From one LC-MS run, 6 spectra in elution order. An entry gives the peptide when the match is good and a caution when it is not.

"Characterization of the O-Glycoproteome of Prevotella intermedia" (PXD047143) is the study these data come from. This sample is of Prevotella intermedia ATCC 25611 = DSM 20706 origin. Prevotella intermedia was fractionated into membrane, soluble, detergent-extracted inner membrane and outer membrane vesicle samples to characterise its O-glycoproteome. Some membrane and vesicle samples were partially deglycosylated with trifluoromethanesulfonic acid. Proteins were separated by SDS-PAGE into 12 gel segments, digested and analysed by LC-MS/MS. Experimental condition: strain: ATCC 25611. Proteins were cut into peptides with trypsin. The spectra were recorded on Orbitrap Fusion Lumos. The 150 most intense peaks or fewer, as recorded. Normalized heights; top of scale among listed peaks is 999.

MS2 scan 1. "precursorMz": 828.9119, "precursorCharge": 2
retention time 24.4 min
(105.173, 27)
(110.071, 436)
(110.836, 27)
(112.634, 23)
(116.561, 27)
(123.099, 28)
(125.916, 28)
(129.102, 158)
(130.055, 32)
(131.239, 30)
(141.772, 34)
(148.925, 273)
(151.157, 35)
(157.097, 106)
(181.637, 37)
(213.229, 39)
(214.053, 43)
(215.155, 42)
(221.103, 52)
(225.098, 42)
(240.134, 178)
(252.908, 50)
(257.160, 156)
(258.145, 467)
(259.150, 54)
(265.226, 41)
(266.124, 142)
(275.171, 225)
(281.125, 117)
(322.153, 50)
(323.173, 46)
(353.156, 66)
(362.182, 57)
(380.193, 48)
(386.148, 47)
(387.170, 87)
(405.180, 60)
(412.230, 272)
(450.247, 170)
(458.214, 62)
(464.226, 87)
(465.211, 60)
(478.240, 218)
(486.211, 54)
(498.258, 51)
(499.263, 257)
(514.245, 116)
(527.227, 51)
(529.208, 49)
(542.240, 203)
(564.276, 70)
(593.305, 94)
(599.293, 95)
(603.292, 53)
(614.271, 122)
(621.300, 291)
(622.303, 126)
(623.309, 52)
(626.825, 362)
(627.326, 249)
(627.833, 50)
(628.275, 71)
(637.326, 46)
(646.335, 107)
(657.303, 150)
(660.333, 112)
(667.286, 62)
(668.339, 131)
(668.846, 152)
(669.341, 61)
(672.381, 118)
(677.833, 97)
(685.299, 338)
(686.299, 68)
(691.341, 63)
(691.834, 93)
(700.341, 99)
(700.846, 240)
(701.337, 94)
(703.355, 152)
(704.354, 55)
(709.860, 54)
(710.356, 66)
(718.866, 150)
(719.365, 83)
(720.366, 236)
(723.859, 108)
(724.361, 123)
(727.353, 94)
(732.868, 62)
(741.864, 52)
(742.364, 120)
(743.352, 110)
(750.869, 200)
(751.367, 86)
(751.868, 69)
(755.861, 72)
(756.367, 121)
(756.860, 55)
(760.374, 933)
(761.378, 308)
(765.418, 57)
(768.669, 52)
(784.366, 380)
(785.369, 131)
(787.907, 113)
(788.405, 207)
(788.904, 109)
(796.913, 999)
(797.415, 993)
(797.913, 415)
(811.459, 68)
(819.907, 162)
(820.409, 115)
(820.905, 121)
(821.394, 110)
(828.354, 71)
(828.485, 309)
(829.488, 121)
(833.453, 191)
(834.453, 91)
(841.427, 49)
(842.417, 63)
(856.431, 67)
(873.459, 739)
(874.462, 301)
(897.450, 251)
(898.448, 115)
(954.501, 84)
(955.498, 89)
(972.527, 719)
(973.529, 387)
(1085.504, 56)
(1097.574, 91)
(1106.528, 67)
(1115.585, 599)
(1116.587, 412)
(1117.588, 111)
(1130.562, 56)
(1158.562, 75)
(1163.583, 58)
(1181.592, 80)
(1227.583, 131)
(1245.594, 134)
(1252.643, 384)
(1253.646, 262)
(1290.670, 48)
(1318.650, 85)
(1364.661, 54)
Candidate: GVTM[+15.9949]HE[+14.0157]VIGGFSHQK, probability 90%
Cleavages seen: 13 of 14 | Observed mass: 1655.809 Da
Marked peaks: 275.171 [y2], 412.230 [y3], 499.263 [y4], 646.335 [y5], 703.355 [y6], 760.374 [y7], 873.459 [y8], 972.527 [y9], 1115.585 [y10], 1252.643 [y11], 626.825 [y11 2+], 700.341 [y12 2+], 750.869 [y13 2+], 157.097 [b2], 258.145 [b3], 405.180 [b4], 542.240 [b5], 685.299 [b6], 784.366 [b7], 897.450 [b8], 1158.562 [b11], 1245.594 [b12], 691.834 [b13 2+], 755.861 [b14 2+], 257.160 [y2-H2O], 742.364 [y7-H2O], 743.352 [y7-NH3], 856.431 [y8-NH3], 955.498 [y9-NH3], 1097.574 [y10-H2O], 691.341 [y12-H2O 2+], 718.866 [y13-CH4SO 2+], 741.864 [y13-H2O 2+], 240.134 [b3-H2O], 387.170 [b4-H2O], 478.240 [b5-CH4SO], 621.300 [b6-CH4SO], 667.286 [b6-H2O], 720.366 [b7-CH4SO], 833.453 [b8-CH4SO], 1181.592 [b12-CH4SO], 1227.583 [b12-H2O], 1318.650 [b13-CH4SO], 129.102 [a2], 514.245 [a5], 657.303 [a6], 756.367 [a7], 1130.562 [a11], 796.913 [prec-CH4SO 2+], 819.907 [prec-H2O 2+], 225.098 [int. SH], 266.124 [int. HQ], 281.125 [int. HE[+14.0157]], 353.156 [int. SHQ], 362.182 [int. HE[+14.0157]V-H2O], 380.193 [int. HE[+14.0157]V], 386.148 [int. TM[+15.9949]H], 527.227 [int. M[+15.9949]HE[+14.0157]V], 529.208 [int. TM[+15.9949]HE[+14.0157]], 110.071 [imm. H], 259.150 [b3 isotope], 622.303 [b6-CH4SO isotope], 623.309 [b6-CH4SO 2nd isotope], 627.326 [y11 2+ isotope], 627.833 [y11 2+ 2nd isotope], 686.299 [b6 isotope], 704.354 [y6 isotope], 719.365 [y13-CH4SO 2+ isotope], 751.367 [y13 2+ isotope], 751.868 [y13 2+ 2nd isotope], 761.378 [y7 isotope], 785.369 [b7 isotope], 797.415 [prec-CH4SO 2+ isotope], 797.913 [prec-CH4SO 2+ 2nd isotope], 820.409 [prec-H2O 2+ isotope], 820.905 [prec-H2O 2+ 2nd isotope], 834.453 [b8-CH4SO isotope], 874.462 [y8 isotope], 898.448 [b8 isotope], 973.529 [y9 isotope], 1116.587 [y10 isotope], 1117.588 [y10 2nd isotope], 1253.646 [y11 isotope]

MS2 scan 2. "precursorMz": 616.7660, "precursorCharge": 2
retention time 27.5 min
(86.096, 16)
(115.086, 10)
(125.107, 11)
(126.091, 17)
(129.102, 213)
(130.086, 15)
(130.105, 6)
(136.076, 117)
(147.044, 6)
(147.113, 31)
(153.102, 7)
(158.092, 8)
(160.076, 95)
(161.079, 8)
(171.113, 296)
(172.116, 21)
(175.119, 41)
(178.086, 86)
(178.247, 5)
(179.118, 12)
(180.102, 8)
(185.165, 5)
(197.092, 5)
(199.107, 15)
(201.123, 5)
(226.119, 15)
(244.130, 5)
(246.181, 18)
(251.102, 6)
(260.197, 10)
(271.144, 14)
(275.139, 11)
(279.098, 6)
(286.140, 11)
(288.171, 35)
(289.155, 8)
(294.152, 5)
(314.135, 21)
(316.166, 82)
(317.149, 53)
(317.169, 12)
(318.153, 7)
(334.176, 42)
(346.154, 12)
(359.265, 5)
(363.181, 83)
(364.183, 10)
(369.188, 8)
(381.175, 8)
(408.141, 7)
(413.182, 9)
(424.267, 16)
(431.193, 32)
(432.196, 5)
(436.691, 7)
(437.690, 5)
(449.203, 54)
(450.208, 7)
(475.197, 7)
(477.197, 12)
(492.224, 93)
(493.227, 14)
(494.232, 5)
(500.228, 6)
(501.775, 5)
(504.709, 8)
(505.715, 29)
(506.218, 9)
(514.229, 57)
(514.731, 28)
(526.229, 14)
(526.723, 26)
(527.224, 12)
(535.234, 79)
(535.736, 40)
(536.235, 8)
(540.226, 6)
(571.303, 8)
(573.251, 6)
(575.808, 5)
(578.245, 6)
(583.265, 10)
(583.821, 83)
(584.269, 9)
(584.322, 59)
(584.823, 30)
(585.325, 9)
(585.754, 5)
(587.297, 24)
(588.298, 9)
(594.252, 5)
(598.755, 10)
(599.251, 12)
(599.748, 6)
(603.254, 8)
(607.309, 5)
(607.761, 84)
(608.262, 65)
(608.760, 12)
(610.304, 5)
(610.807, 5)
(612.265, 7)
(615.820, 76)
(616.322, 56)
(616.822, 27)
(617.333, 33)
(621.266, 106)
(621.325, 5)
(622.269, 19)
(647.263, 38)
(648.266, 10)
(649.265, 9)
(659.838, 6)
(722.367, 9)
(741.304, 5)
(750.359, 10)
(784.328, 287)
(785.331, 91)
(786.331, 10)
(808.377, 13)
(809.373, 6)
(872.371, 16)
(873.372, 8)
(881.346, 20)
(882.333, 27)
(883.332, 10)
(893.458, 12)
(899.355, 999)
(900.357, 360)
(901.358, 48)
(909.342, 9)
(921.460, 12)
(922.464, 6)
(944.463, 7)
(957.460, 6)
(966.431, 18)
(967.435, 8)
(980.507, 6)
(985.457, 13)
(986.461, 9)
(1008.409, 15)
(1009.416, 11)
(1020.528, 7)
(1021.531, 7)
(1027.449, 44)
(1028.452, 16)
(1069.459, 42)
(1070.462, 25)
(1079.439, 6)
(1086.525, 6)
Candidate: [+42.0106]-YKDYEEGMR, probability 65%; YK[+42.0106]DYEEGMR, probability 10%
Observed mass: 1231.517 Da
Marked peaks (top candidate): 175.119 [y1], 363.181 [y3], 492.224 [y4], 621.266 [y5], 784.328 [y6], 899.355 [y7], 1027.449 [y8], 514.229 [y8 2+], 334.176 [b2], 449.203 [b3], 612.265 [b4], 741.304 [b5], 158.092 [y1-NH3], 346.154 [y3-NH3], 475.197 [y4-NH3], 603.254 [y5-H2O], 881.346 [y7-H2O], 882.333 [y7-NH3], 505.715 [y8-NH3 2+], 316.166 [b2-H2O], 317.149 [b2-NH3], 431.193 [b3-H2O], 594.252 [b4-H2O], 178.086 [a1], 584.269 [a4], 607.761 [prec-H2O 2+], 244.130 [int. KD], 251.102 [int. DY-CO], 279.098 [int. DY], 408.141 [int. DYE], 536.235 [int. KDYE], 136.076 [imm. Y], 317.169 [b2-H2O isotope], 318.153 [b2-NH3 isotope], 364.183 [y3 isotope], 432.196 [b3-H2O isotope], 450.208 [b3 isotope], 493.227 [y4 isotope], 494.232 [y4 2nd isotope], 506.218 [y8-NH3 2+ isotope], 514.731 [y8 2+ isotope], 608.262 [prec-H2O 2+ isotope], 608.760 [prec-H2O 2+ 2nd isotope], 622.269 [y5 isotope], 785.331 [y6 isotope], 786.331 [y6 2nd isotope], 883.332 [y7-NH3 isotope], 900.357 [y7 isotope], 901.358 [y7 2nd isotope], 1028.452 [y8 isotope]

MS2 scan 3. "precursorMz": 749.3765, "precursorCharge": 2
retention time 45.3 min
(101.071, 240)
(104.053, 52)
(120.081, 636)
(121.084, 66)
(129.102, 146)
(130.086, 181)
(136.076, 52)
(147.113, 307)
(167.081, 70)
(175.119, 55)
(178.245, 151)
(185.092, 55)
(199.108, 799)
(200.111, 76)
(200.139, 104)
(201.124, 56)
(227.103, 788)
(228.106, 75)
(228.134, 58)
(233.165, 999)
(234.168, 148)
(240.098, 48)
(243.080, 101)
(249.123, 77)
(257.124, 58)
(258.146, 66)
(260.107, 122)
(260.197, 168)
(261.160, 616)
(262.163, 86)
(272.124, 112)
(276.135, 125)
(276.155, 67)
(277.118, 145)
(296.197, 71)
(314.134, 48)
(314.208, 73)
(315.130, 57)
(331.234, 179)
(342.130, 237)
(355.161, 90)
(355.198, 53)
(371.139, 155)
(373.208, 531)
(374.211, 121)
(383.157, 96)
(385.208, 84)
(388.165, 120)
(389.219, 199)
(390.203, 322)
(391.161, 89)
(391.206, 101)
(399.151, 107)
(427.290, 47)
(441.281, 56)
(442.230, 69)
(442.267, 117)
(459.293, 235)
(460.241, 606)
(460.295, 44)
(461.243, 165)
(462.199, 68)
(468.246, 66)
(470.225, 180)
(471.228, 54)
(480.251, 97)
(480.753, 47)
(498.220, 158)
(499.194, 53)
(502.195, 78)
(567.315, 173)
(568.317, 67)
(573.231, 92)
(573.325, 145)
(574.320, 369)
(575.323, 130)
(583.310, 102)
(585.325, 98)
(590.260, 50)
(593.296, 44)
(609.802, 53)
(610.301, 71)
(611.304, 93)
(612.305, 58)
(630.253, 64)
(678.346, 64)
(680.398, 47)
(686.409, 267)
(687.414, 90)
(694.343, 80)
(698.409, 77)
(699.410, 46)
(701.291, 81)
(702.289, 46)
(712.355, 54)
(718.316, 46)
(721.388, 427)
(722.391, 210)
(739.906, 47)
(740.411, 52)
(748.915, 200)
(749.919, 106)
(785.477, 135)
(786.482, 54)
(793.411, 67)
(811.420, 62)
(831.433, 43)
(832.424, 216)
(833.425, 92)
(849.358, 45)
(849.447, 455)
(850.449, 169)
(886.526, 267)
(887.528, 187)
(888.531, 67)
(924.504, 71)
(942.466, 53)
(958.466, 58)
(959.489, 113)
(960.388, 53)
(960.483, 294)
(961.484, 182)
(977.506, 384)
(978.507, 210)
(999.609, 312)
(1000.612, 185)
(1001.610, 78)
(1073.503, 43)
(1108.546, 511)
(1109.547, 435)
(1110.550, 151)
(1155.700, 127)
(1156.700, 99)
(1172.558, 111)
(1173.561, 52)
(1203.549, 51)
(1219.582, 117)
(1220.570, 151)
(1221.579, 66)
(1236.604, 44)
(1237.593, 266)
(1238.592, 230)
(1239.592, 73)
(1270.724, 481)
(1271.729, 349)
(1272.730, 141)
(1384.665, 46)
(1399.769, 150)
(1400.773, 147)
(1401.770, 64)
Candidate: LFQ[+0.9840]MQQFDQALK, probability 99%
Cleavages seen: 11 of 11 | Observed mass: 1496.738 Da
Marked peaks: 147.113 [y1], 260.197 [y2], 331.234 [y3], 459.293 [y4], 574.320 [y5], 721.388 [y6], 849.447 [y7], 977.506 [y8], 1108.546 [y9], 1237.593 [y10], 1384.665 [y11], 261.160 [b2], 390.203 [b3], 129.102 [y1-H2O], 130.086 [y1-NH3], 314.208 [y3-NH3], 441.281 [y4-H2O], 442.267 [y4-NH3], 831.433 [y7-H2O], 832.424 [y7-NH3], 959.489 [y8-H2O], 960.483 [y8-NH3], 480.251 [y8-H2O 2+], 1219.582 [y10-H2O], 1220.570 [y10-NH3], 233.165 [a2], 249.123 [int. FQ[+0.9840]-CO], 257.124 [int. QQ], 260.107 [int. MQ], 276.135 [int. QF], 277.118 [int. FQ[+0.9840]], 315.130 [int. DQA], 388.165 [int. MQQ], 391.161 [int. QFD], 462.199 [int. FDQA], 101.071 [imm. Q], 104.053 [imm. M], 120.081 [imm. F], 121.084 [imm. F isotope], 234.168 [a2 isotope], 262.163 [b2 isotope], 391.206 [b3 isotope], 460.295 [y4 isotope], 480.753 [y8-H2O 2+ isotope], 575.323 [y5 isotope], 722.391 [y6 isotope], 833.425 [y7-NH3 isotope], 850.449 [y7 isotope], 961.484 [y8-NH3 isotope], 978.507 [y8 isotope], 1109.547 [y9 isotope], 1110.550 [y9 2nd isotope], 1221.579 [y10-NH3 isotope], 1238.592 [y10 isotope], 1239.592 [y10 2nd isotope]

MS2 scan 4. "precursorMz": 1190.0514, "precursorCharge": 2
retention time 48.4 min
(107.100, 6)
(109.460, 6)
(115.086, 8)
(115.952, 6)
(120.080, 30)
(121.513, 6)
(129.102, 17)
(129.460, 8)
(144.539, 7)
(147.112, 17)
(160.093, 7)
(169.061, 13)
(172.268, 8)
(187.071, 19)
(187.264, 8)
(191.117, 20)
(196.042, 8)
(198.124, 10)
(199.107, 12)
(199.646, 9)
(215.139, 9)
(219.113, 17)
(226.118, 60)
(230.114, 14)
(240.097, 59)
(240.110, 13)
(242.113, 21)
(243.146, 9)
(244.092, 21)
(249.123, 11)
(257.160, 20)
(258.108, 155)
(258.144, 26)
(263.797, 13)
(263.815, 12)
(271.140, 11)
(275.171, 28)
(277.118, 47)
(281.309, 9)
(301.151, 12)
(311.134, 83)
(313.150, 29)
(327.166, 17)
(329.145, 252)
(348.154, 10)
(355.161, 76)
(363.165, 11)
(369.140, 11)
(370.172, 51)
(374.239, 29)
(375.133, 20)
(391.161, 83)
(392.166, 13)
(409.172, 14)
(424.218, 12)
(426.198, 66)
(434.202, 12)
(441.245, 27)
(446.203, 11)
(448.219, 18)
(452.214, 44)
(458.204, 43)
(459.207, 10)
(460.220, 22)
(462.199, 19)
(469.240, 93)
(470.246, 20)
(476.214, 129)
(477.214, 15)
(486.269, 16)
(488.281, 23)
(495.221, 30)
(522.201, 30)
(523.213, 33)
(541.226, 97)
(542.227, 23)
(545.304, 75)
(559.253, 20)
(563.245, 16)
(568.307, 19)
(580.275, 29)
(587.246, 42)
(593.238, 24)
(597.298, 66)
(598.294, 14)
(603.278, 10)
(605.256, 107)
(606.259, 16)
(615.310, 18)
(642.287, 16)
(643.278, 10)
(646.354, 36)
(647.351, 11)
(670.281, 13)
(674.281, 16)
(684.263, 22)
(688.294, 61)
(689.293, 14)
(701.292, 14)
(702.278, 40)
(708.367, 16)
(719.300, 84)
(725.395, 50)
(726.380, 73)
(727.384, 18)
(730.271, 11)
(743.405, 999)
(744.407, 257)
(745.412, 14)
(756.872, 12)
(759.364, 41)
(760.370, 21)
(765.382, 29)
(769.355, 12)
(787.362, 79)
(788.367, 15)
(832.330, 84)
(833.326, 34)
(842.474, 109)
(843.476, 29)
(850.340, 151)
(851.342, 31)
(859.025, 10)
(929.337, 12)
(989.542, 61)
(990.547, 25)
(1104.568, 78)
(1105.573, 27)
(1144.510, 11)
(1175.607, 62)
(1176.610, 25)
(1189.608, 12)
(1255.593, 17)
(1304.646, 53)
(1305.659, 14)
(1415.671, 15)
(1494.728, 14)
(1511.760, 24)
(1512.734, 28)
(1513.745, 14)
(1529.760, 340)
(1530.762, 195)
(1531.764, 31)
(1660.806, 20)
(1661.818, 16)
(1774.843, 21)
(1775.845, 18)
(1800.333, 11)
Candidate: [+42.0106]-SGAAFENMPQEADFVPTGNVQK, probability 85%
Cleavages seen: 19 of 21 | Observed mass: 2378.088 Da
Marked peaks: 147.112 [y1], 275.171 [y2], 374.239 [y3], 488.281 [y4], 545.304 [y5], 646.354 [y6], 743.405 [y7], 842.474 [y8], 989.542 [y9], 1104.568 [y10], 1175.607 [y11], 1304.646 [y12], 1529.760 [y14], 765.382 [y14 2+], 1660.806 [y15], 1774.843 [y16], 187.071 [b2], 258.108 [b3], 329.145 [b4], 476.214 [b5], 605.256 [b6], 719.300 [b7], 850.340 [b8], 129.102 [y1-H2O], 257.160 [y2-H2O], 258.144 [y2-NH3], 725.395 [y7-H2O], 726.380 [y7-NH3], 1415.671 [y13-NH3], 1511.760 [y14-H2O], 1512.734 [y14-NH3], 756.872 [y14-NH3 2+], 169.061 [b2-H2O], 240.097 [b3-H2O], 311.134 [b4-H2O], 458.204 [b5-H2O], 587.246 [b6-H2O], 701.292 [b7-H2O], 702.278 [b7-NH3], 832.330 [b8-H2O], 230.114 [a3], 301.151 [a4], 448.219 [a5], 191.117 [int. AF-CO], 198.124 [int. PQ-CO], 199.107 [int. PT], 219.113 [int. AF], 226.118 [int. PQ], 244.092 [int. EN], 249.123 [int. FE-CO], 271.140 [int. GNV], 277.118 [int. FE], 348.154 [int. AFE], 355.161 [int. PQE], 370.172 [int. PTGN], 375.133 [int. ENM], 391.161 [int. FEN], 426.198 [int. PQEA], 462.199 [int. AFEN], 469.240 [int. PTGNV], 522.201 [int. FENM], 541.226 [int. PQEAD], 597.298 [int. PTGNVQ], 688.294 [int. PQEADF], 120.080 [imm. F], 392.166 [int. FEN isotope], 459.207 [b5-H2O isotope], 470.246 [int. PTGNV isotope], 477.214 [b5 isotope], 542.227 [int. PQEAD isotope], 606.259 [b6 isotope], 689.293 [int. PQEADF isotope], 727.384 [y7-NH3 isotope], 744.407 [y7 isotope], 745.412 [y7 2nd isotope], 833.326 [b8-H2O isotope], 843.476 [y8 isotope], 851.342 [b8 isotope], 990.547 [y9 isotope], 1105.573 [y10 isotope], 1176.610 [y11 isotope], 1305.659 [y12 isotope], 1513.745 [y14-NH3 isotope], 1530.762 [y14 isotope], 1531.764 [y14 2nd isotope], 1661.818 [y15 isotope], 1775.845 [y16 isotope]

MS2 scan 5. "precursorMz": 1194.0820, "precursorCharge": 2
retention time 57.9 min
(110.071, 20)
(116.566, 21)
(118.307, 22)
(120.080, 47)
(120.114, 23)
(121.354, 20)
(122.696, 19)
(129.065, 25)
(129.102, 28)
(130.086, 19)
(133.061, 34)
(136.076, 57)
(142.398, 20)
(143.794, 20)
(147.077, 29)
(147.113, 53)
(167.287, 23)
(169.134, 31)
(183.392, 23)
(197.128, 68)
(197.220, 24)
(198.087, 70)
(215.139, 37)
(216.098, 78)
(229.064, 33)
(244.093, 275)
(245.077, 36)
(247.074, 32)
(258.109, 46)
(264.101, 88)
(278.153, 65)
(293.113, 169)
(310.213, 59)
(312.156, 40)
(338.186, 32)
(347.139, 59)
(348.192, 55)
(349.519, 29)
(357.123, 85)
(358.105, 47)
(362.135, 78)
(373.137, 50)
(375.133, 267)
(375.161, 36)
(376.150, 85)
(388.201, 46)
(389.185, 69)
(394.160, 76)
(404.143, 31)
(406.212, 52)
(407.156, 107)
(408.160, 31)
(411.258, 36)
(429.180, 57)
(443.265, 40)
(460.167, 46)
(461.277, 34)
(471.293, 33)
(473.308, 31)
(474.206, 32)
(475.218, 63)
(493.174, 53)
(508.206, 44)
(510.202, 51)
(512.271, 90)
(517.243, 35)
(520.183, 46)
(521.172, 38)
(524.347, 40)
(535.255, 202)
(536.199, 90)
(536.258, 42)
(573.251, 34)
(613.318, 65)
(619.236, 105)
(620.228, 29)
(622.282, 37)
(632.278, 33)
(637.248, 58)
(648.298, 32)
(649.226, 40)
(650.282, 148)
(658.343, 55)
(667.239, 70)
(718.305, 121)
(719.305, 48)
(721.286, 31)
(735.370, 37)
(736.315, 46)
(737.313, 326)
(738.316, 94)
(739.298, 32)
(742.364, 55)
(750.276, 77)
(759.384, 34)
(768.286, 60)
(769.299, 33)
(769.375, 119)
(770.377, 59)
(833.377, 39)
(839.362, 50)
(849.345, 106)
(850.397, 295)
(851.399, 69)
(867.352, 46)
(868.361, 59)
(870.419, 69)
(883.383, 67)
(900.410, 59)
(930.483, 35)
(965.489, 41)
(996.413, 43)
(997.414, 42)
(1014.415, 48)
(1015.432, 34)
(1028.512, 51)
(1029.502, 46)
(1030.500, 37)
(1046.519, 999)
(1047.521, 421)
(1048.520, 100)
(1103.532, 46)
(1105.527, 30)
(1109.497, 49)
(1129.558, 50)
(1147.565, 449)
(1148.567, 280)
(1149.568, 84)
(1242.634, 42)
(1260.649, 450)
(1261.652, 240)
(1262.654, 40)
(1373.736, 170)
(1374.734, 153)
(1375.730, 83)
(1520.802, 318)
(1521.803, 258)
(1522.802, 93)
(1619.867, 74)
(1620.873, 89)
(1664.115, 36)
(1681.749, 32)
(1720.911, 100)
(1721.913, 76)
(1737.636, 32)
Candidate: MN[+0.9840]QYETVFILTPVLSDEQMK, probability 95%
Cleavages seen: 16 of 19 | Observed mass: 2386.149 Da
Marked peaks: 147.113 [y1], 278.153 [y2], 406.212 [y3], 535.255 [y4], 650.282 [y5], 737.313 [y6], 850.397 [y7], 1046.519 [y9], 1147.565 [y10], 1260.649 [y11], 1373.736 [y12], 1520.802 [y13], 1619.867 [y14], 1720.911 [y15], 247.074 [b2], 375.133 [b3], 667.239 [b5], 768.286 [b6], 867.352 [b7], 1014.415 [b8], 129.102 [y1-H2O], 130.086 [y1-NH3], 388.201 [y3-H2O], 389.185 [y3-NH3], 517.243 [y4-H2O], 833.377 [y7-NH3], 1028.512 [y9-H2O], 1129.558 [y10-H2O], 1242.634 [y11-H2O], 229.064 [b2-H2O], 357.123 [b3-H2O], 358.105 [b3-NH3], 520.183 [b4-H2O], 521.172 [b4-NH3], 649.226 [b5-H2O], 750.276 [b6-H2O], 849.345 [b7-H2O], 996.413 [b8-H2O], 1109.497 [b9-H2O], 347.139 [a3], 839.362 [a7], 169.134 [int. PV-CO], 197.128 [int. PV], 215.139 [int. LT], 216.098 [int. N[+0.9840]Q-CO], 244.093 [int. N[+0.9840]Q], 245.077 [int. DE], 258.109 [int. EQ], 293.113 [int. YE], 310.213 [int. PVL], 348.192 [int. TVF], 373.137 [int. DEQ], 376.150 [int. YET-H2O], 394.160 [int. YET], 407.156 [int. N[+0.9840]QY], 411.258 [int. LTPV], 460.167 [int. SDEQ], 461.277 [int. TVFI], 473.308 [int. VFIL], 512.271 [int. PVLSD], 536.199 [int. N[+0.9840]QYE], 120.080 [imm. F], 136.076 [imm. Y], 408.160 [int. N[+0.9840]QY isotope], 536.258 [y4 isotope], 738.316 [y6 isotope], 851.399 [y7 isotope], 997.414 [b8-H2O isotope], 1047.521 [y9 isotope], 1048.520 [y9 2nd isotope], 1148.567 [y10 isotope], 1149.568 [y10 2nd isotope], 1261.652 [y11 isotope], 1262.654 [y11 2nd isotope], 1374.734 [y12 isotope], 1375.730 [y12 2nd isotope], 1521.803 [y13 isotope], 1522.802 [y13 2nd isotope], 1620.873 [y14 isotope], 1721.913 [y15 isotope]

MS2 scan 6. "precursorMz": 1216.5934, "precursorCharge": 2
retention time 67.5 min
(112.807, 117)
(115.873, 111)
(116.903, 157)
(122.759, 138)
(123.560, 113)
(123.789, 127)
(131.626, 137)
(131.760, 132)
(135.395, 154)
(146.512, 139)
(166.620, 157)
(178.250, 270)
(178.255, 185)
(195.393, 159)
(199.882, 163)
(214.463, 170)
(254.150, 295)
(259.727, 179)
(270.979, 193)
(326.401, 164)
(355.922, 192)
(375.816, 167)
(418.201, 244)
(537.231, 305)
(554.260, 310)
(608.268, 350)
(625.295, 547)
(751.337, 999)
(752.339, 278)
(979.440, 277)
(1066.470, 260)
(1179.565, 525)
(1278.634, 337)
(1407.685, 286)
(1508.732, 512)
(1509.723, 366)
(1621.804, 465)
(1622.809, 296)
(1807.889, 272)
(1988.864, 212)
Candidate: [+26.0157]-INGNEAWLTEVLSLDGFENER, probability 60%
Observed mass: 2431.172 Da
Marked peaks: 418.201 [y3], 751.337 [y6], 979.440 [y8], 1066.470 [y9], 1179.565 [y10], 1278.634 [y11], 1407.685 [y12], 1508.732 [y13], 1621.804 [y14], 1807.889 [y15], 254.150 [b2], 554.260 [b5], 625.295 [b6], 537.231 [b5-NH3], 608.268 [b6-NH3], 752.339 [y6 isotope], 1509.723 [y13 isotope], 1622.809 [y14 isotope]